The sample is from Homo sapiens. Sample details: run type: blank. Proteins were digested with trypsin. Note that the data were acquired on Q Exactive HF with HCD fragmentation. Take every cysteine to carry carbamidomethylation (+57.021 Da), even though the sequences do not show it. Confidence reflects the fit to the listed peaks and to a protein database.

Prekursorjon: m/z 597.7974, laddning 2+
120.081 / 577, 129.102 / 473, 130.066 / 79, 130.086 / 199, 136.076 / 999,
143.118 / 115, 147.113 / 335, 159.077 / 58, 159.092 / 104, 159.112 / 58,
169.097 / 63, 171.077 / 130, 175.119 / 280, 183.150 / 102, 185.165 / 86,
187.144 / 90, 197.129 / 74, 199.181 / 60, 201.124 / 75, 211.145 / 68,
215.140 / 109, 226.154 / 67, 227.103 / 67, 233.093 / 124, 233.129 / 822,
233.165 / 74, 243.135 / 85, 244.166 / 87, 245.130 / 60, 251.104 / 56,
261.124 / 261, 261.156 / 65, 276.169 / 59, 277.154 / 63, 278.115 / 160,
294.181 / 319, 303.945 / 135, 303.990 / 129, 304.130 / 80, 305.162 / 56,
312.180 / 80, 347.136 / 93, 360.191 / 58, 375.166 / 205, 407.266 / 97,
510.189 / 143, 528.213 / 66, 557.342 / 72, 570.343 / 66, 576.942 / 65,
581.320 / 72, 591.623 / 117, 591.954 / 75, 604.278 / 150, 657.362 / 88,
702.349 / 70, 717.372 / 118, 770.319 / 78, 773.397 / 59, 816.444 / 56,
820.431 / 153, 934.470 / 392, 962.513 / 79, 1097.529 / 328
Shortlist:
- PYNYSYIFK	0.99
Bonds covered: 7 of 8
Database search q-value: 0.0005
Species: Homo sapiens
Peak assignments: 147.113 y1, 294.181 y2, 407.266 y3, 657.362 y5, 820.431 y6, 934.470 y7, 1097.529 y8, 261.124 b2, 375.166 b3, 129.102 y1-H2O, 130.086 y1-NH3, 276.169 y2-H2O, 277.154 y2-NH3, 770.319 b6-H2O, 233.129 a2, 233.093 int(YS-H2O), 251.104 int(YS), 278.115 int(YN), 528.213 int(YNYS), 120.081 imm. F, 136.076 imm. Y